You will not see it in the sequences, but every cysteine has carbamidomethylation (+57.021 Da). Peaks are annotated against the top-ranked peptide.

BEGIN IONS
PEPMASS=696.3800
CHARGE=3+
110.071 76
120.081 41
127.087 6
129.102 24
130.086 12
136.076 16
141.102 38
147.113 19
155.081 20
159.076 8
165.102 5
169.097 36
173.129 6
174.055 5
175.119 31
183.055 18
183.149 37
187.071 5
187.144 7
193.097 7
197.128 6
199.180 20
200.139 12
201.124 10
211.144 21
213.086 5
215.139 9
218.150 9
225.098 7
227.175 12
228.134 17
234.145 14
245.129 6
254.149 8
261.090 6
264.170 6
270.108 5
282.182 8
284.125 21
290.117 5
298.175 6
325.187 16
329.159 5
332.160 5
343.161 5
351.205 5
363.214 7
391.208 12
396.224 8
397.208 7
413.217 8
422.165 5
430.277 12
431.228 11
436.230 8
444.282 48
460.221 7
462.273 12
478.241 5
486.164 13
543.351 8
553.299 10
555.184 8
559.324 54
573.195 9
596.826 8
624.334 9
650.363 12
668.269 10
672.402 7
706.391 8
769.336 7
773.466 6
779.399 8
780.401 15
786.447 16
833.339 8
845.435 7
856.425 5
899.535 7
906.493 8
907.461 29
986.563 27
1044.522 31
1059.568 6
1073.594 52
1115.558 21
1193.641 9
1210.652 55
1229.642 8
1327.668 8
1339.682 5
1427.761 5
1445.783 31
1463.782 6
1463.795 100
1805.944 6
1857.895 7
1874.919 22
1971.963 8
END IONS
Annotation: 175.119 -> y1 +R, 430.277 -> y4 +ALA, 559.324 -> y5 +E, 672.402 -> y6 +L, 786.447 -> y7 +N, 899.535 -> y8 +L, 986.563 -> y9 +S, 1073.594 -> y10 +S, 1210.652 -> y11 +H, 1463.795 -> y14 +PGV, 1805.944 -> y17 +NID, 169.097 -> b2 +AP, 282.182 -> b3 +L, 396.224 -> b4 +N, 624.334 -> b6 +ID, 596.826 -> y11-H2O 2+, 1445.783 -> y14-H2O, 264.170 -> b3-H2O, 141.102 -> a2, 127.087 -> int PG-CO, 155.081 -> int PG, 173.129 -> int SL-CO, 183.149 -> int PL-CO, 200.139 -> int LN-CO, 201.124 -> int SL, 211.144 -> int PL, 213.086 -> int DP, 225.098 -> int HS, 228.134 -> int LN, 254.149 -> int PGV, 270.108 -> int DPG, 325.187 -> int PLN, 343.161 -> int NID, 391.208 -> int PGVH, 478.241 -> int PGVHS, 553.299 -> int PLNID, 110.071 -> Imm-H
Top candidate: APLNIDPGVHSSLNLEALAR - almost certain
Modified residues: none | Elemental formula: C91H151N27O29 | Calculated monoisotopic mass: 2086.1171 Da | Precursor error: +0.5 ppm | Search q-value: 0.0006 | Precursor neutral mass: 2086.118 Da | Order not fixed by the main ion series: A1-P2, I5-D6, P7-V9, A17-A19

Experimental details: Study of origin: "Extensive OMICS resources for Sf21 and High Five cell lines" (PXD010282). The study covers Spodoptera frugiperda and Trichoplusia ni. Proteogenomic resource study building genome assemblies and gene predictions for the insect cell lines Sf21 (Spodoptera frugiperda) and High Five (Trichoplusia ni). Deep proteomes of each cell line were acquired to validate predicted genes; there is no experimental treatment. Sample conditions: strain: Sf21; material: cells; extract: tryptic peptides, high pH reversed-phase prefractionated; method: MaxQuant Andromeda peak list, HCD FTMS. The digesting enzyme was trypsin. Fragment peaks have been charge-reduced to 1+ wherever their charge could be determined.